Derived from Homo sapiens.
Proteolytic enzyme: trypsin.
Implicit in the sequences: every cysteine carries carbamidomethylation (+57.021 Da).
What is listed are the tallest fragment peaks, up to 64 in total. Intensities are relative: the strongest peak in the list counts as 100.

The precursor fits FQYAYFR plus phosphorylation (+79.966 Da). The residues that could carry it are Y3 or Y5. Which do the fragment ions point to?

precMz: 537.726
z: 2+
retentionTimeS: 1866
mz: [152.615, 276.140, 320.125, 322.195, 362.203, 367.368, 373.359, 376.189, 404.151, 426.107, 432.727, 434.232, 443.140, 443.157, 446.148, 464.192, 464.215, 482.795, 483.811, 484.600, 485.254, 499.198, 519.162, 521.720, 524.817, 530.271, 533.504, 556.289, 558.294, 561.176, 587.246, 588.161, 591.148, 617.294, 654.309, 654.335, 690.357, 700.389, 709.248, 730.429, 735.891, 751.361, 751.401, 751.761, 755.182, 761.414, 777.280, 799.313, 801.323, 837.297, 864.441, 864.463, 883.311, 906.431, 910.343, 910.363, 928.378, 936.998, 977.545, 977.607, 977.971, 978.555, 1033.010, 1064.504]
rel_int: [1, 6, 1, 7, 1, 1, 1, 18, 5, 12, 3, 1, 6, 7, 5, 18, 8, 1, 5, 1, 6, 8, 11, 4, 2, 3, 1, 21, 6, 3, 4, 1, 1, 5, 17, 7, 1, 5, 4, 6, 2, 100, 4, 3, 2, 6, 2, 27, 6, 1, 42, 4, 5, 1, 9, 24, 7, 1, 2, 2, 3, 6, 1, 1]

Modification site Y3, peptide FQY[Phospho]AYFR. A fit to y3 at 485.254, b3 at 519.162 and y4 at 556.289 is obtained with Y3 and not with Y5.

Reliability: 0.98
Peak annotations: 464.19 is y6++, 485.25 is y3, 519.16 is b3, 556.29 is y4, 799.31 is y5, 883.31 is b6-NH3, 910.34 is y6-NH3